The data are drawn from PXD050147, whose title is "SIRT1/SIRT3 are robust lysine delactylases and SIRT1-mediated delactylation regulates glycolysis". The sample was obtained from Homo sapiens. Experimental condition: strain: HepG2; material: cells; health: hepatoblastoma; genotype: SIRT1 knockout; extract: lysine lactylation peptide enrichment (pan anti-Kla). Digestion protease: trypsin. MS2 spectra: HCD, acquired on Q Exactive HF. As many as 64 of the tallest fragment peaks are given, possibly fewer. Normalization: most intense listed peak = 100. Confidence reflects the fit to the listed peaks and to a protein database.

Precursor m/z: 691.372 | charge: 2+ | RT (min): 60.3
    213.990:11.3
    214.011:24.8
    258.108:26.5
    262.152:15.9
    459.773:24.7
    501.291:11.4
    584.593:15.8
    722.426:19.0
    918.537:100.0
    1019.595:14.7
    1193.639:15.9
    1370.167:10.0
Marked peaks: 262.15 = y2 +SR | 722.43 = y5 +K(+72.02)FI | 918.54 = y7 +PV | 459.77 = y7^2 | 1019.60 = y8 +T | 1193.64 = y10 +SS | 501.29 = y8-H2O^2 | 258.11 = b3-H2O
Putative peptide: STSSTPVK(+72.02)FISR (confidence 40%)